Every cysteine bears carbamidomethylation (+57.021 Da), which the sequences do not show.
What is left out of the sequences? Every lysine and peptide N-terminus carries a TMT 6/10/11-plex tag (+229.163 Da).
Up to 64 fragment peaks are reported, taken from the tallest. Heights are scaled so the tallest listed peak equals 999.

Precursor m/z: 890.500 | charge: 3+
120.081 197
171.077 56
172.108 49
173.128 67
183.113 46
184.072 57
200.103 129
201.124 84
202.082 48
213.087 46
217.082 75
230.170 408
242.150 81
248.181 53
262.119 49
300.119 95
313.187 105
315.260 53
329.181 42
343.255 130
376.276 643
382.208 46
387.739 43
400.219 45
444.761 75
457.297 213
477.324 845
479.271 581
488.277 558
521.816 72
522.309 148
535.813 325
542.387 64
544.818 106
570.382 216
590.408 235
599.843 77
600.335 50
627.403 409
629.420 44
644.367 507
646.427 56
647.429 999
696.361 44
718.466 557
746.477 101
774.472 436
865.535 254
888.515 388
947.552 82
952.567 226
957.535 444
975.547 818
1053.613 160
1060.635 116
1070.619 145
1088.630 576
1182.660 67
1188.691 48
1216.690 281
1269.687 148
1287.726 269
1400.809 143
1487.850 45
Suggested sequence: INLGFNSIQALSETSFAGLTK
Assignment confidence: 0.99
Modifications: only the fixed ones; Formula: C115[13C]8H199N27[15N]2O36; Calculated mass: 2668.4842 Da; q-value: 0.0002; Protein: Matrix-remodeling-associated protein 5 (MXRA5, Q9NR99); Location: 60-80; Organism: Homo sapiens; Residues whose order the peaks leave open: none
What each peak is: 120.081 is immonium F; 172.108 is int QA-CO; 173.128 is int SI-CO; 183.113 is int SI-H2O; 184.072 is int NS-H2O; 200.103 is int QA; 201.124 is int SI; 202.082 is int NS; 217.082 is int SE; 230.170 is tag ion; 242.150 is int IQ; 262.119 is int FN; 313.187 is int IQA; 315.260 is a1; 329.181 is int SIQ; 343.255 is b1; 376.276 is y1; 400.219 is int SIQA; 457.297 is b2; 477.324 is y2; 542.387 is a3; 570.382 is b3; 590.408 is y3; 627.403 is b4; 629.420 is y4-H2O; 647.429 is y4; 718.466 is y5; 746.477 is a5; 774.472 is b5; 865.535 is y6; 888.515 is b6; 947.552 is a7; 952.567 is y7; 957.535 is b7-H2O; 975.547 is b7; 1053.613 is y8; 1060.635 is a8; 1070.619 is b8-H2O; 1088.630 is b8; 1182.660 is y9; 1188.691 is a9; 1216.690 is b9; 1269.687 is y10; 1287.726 is b10; 1400.809 is b11; 1487.850 is b12

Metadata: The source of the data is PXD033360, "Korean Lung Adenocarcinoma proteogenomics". The sample under study is from Homo sapiens. The proteins were cleaved with trypsin. Fragmentation by HCD; spectra measured on Q Exactive.